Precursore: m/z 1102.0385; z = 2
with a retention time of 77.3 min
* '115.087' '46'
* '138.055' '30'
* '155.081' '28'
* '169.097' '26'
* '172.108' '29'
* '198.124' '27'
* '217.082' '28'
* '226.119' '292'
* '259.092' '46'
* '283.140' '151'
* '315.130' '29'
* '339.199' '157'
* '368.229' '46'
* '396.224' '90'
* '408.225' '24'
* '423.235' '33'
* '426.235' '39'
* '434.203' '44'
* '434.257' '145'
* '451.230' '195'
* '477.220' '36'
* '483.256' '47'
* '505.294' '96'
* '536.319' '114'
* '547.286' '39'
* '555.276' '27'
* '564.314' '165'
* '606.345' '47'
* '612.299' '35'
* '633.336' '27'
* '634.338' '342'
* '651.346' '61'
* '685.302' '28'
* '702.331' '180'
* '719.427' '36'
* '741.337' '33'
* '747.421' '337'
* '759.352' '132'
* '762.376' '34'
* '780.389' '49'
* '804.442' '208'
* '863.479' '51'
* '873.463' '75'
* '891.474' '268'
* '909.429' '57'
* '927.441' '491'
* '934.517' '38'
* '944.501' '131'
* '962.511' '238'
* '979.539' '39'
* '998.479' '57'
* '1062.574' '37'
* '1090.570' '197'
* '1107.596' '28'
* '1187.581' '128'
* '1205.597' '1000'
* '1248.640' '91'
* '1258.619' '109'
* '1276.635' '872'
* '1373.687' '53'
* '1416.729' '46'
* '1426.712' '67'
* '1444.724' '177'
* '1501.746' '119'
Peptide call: [+304.2071]-EAELGSAQDAPAGPQLSEE
Confidence: 99%
Not ruled out: -
Formula: C86[13C]7H148N22[15N]2O37; Theoretical neutral mass: 2202.0613 Da; Precursor error: +0.5 ppm; Explained intensity: 89%; Bonds covered: 14 of 18; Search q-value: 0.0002; From protein: Ankyrin repeat and MYND domain containing 2 (Ankmy2, A0ABK0LW01)
Fragment annotation:
155.081 internal GP
169.097 internal AP
198.124 internal PQ-CO
217.082 internal SE
226.119 internal PQ
259.092 y2-H2O+
283.140 internal GPQ
315.130 internal AQD
396.224 internal GPQL
426.235 internal PQLS
434.257 b1+
451.230 internal PAGPQ
477.220 y4+
505.294 b2+
555.276 internal PQLSE
564.314 internal PAGPQL
606.345 a3+
634.338 b3+
685.302 y6-NH3+
702.331 y6+
719.427 a4+
741.337 y7-H2O+
747.421 b4+
759.352 y7+
804.442 b5+
863.479 a6+
873.463 b6-H2O+
891.474 b6+
909.429 y9-H2O+
927.441 y9+
934.517 a7+
944.501 b7-H2O+
962.511 b7+
998.479 y10+
1062.574 a8+
1090.570 b8+
1187.581 b9-H2O+
1205.597 b9+
1248.640 a10+
1258.619 b10-H2O+
1276.635 b10+
1373.687 b11+
1416.729 a12+
1426.712 b12-H2O+
1444.724 b12+
1501.746 b13+

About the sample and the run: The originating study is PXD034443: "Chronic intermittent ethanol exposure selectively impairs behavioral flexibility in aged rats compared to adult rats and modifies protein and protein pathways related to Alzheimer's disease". The material is from Rattus norvegicus. Peptides were produced with trypsin as the protease. The data come from Q Exactive HF.